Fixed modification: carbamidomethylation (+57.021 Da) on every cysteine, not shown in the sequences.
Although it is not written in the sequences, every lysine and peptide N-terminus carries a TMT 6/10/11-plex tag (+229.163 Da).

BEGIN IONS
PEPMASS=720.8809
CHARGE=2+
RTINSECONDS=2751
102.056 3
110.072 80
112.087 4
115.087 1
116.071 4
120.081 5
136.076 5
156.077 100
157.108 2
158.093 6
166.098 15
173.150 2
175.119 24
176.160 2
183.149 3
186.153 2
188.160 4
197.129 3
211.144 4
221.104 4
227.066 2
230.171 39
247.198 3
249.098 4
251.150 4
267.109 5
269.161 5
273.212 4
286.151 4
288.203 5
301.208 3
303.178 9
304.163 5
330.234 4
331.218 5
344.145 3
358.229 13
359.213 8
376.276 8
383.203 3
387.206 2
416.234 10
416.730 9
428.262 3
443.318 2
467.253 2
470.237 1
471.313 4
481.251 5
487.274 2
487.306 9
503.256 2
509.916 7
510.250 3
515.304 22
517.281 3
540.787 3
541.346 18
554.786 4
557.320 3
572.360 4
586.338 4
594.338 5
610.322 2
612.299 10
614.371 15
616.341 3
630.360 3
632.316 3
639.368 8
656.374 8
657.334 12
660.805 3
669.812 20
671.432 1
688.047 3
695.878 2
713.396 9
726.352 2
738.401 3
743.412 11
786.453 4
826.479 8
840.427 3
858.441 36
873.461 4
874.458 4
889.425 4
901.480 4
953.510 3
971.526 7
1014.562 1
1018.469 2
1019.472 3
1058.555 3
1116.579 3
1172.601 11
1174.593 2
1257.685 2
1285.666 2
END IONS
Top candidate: EGVVEDLSGGIH
ID confidence: 99%
Mods: only the fixed ones; Elemental formula: C59[13C]4H102N15[15N]O22; Intensity explained: 50%; Backbone bonds with an ion: 10 of 11; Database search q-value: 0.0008
Explained peaks: 102.056 imm. E, 110.072 imm. H, 156.077 y1, 230.171 cleaved tag, 251.150 y2-H2O, 269.161 y2, 331.218 a1, 344.145 VED internal, 359.213 b1, 383.203 y4, 416.234 b2, 470.237 y5, 487.306 a3, 515.304 b3, 614.371 b4, 743.412 b5, 840.427 b6-H2O, 858.441 b6, 953.510 b7-H2O, 971.526 b7, 1058.555 b8, 1172.601 b10

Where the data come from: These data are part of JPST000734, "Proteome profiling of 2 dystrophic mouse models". In terms of species, the sample is from Mus musculus. Proteins were subjected to digestion with trypsin. Mass spectrometer: Q Exactive. Fragmentation method: HCD.